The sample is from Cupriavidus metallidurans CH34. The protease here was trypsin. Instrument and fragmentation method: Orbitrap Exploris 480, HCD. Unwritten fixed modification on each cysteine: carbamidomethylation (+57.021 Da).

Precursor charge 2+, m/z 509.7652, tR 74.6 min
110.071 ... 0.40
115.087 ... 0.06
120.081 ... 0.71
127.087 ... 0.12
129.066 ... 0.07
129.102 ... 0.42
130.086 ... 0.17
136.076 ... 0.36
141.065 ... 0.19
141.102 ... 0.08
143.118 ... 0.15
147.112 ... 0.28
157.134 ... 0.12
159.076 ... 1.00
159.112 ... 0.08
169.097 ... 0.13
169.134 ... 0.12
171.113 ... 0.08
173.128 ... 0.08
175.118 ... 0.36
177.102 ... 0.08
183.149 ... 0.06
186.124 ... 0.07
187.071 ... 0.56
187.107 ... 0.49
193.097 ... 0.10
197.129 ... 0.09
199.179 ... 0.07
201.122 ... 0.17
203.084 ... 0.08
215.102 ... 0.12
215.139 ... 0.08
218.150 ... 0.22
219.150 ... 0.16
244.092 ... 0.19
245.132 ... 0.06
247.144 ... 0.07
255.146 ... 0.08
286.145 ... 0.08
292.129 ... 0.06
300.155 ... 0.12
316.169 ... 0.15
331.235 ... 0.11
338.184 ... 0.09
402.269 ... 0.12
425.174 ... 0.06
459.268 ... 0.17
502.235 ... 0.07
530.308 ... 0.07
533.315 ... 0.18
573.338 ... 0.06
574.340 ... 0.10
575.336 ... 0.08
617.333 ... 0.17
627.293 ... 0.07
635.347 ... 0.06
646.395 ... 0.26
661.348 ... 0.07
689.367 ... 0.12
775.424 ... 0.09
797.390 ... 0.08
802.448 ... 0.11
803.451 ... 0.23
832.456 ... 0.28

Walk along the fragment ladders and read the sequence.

A precursor at m/z 509.7652 with charge 2+ means a neutral mass of 1017.516 Da.

In the y series, reading runs from the C-terminus and begins at water plus a proton (19.018):
y1 147.112: +128.094 = K
y2 218.150: +71.038 = A
y3 331.235: +113.085 = L/I
y4 402.269: +71.034 = A
y5 533.315: +131.046 = M
y6 646.395: +113.080 = L/I
y7 775.424: +129.029 = E
y8 832.456: +57.032 = G
Beyond the last y ion, up to the whole peptide (MH+): 186.07 = possibly W, or A + D, or E + G

The b series is read from the N-terminus and starts from a proton (1.007):
b ion 187.071: +186.064 = possibly W, or A + D, or E + G
b ion 244.092: +57.021 = G

What the steps support is [186.064]GELMALAK; they leave the rest open. Mass does not tell L from I, so L stands for either.

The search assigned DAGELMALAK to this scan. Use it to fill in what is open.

186.064: DA, 186.064 by calculation
The peptide's calculated mass is 1017.516 Da.

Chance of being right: 99%
Interpreted peaks:
- y1, 147.11
- y2, 218.15
- y3, 331.24
- y4, 402.27
- y5, 533.32
- y6, 646.40
- y7, 775.42
- y8, 832.46
- b2, 187.07
- b3, 244.09
- y1-H2O, 129.10
- y1-NH3, 130.09
- y2-NH3, 201.12
- a2, 159.08
- internal GEL, 300.16
- internal LMA, 316.17